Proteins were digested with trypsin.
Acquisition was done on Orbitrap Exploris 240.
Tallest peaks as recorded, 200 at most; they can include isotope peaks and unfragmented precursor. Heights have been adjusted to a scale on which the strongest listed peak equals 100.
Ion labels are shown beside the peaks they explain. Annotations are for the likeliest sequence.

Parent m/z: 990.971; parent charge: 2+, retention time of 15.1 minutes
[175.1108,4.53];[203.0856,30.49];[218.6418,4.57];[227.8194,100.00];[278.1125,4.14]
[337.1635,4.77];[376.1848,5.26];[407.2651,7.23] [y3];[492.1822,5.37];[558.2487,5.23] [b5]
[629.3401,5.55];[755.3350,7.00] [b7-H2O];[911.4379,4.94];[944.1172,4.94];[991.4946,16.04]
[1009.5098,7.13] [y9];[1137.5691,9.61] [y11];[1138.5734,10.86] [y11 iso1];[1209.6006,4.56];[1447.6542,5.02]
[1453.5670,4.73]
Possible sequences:
1. (pyro)-QALFDNTAGAMGDALDFIK	60%
Precursor neutral mass: 1979.927 Da